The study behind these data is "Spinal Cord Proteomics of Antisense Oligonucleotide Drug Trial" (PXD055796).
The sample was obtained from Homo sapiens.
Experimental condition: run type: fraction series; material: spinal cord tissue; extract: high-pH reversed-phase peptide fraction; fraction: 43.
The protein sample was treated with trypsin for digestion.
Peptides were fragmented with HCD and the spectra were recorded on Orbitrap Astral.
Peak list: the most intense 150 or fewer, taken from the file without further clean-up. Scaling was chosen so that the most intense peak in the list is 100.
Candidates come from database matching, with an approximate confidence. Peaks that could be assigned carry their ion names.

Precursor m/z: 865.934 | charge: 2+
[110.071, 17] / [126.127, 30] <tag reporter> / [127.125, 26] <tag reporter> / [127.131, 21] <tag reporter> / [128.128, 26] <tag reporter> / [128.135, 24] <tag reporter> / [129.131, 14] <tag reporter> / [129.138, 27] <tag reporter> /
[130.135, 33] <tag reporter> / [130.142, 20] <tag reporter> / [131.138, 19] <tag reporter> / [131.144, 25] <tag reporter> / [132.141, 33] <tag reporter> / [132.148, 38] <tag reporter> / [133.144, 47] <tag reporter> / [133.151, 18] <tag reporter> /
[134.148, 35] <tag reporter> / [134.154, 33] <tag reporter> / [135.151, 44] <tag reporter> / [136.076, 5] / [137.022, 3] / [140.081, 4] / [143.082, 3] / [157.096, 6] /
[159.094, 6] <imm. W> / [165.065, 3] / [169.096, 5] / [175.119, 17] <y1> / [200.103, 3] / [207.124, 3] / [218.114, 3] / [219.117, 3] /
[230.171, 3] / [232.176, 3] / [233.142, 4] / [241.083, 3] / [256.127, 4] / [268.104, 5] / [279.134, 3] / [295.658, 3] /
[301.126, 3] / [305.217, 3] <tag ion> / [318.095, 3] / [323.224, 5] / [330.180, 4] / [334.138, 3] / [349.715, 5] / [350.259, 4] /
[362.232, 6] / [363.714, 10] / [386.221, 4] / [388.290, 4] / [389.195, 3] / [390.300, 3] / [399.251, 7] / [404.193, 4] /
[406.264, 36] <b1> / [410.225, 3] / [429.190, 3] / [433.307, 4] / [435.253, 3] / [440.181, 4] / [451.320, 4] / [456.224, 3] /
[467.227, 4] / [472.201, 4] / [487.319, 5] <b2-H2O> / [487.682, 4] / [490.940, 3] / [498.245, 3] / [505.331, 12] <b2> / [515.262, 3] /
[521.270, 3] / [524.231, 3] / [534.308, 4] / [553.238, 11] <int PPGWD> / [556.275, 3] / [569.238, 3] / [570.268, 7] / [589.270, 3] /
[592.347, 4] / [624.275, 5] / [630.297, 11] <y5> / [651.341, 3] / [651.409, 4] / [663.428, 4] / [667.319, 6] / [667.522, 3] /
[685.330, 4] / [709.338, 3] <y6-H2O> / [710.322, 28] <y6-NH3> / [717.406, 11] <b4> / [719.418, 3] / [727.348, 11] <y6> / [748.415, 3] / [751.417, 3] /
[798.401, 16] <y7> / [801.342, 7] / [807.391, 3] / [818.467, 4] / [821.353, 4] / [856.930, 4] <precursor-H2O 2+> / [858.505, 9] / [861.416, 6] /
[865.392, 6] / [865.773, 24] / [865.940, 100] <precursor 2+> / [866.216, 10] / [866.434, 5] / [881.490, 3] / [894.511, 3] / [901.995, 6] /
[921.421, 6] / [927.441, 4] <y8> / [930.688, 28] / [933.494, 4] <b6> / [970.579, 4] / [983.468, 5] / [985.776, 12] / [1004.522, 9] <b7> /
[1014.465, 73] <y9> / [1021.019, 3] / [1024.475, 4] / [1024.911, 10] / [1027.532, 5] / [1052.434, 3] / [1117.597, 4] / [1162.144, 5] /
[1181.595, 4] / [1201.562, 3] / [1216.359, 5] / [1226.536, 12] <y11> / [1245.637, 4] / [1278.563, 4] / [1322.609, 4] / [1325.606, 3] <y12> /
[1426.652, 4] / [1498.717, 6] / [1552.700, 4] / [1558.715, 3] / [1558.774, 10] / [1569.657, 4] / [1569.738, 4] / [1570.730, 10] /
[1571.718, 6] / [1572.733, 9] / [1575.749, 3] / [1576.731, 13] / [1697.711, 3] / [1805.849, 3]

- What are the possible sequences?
  (tmtpro)-TVPDSEAPPGWDR - 99%

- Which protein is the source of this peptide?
  Protein transport protein Sec16A (SEC16A, O15027), residues 2058 to 2070.

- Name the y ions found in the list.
  y1, y5, y6, y7, y8, y9, y11 and y12.

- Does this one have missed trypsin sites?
  Missed sites: 0.

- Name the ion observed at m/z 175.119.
  m/z: 175.119 | Ion: y1 | Description: the last residue (R), charge 1+